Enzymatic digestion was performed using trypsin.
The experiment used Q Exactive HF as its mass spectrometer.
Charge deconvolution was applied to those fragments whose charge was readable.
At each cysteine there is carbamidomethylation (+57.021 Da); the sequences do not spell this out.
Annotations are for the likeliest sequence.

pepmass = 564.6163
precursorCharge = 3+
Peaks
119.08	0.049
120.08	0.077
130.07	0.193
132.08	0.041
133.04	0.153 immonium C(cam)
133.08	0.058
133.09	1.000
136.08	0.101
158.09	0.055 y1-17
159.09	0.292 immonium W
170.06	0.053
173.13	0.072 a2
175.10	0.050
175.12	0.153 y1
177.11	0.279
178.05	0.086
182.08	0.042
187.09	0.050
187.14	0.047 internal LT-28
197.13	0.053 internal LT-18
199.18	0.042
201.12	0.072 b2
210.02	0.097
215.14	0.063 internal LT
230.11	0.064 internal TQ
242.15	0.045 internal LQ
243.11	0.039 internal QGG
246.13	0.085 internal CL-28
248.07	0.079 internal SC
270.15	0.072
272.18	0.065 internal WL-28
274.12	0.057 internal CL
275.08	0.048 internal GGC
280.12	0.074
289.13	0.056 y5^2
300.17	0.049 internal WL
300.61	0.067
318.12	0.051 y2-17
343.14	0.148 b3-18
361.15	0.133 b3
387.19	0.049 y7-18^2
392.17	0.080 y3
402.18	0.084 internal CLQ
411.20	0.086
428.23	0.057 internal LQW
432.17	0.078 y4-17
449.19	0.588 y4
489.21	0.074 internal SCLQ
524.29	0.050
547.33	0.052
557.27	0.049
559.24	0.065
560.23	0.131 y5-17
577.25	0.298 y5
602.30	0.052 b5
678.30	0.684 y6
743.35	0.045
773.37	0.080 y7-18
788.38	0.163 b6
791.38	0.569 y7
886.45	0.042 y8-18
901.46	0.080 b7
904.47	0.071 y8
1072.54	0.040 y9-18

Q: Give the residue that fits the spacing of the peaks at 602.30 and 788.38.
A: Spacing 186.08 -> tryptophan (W), residue mass 186.08.

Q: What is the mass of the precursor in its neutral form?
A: Neutral mass: 1690.827 Da; formula: (m/z − 1.00728) × 3.

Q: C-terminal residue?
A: R, that is, arginine.

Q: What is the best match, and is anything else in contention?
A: LSCLQWLLTQGGCR - very strong, 99%

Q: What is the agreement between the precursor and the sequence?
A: Taking 564.6167 as the calculated m/z, the error equals -0.7 ppm.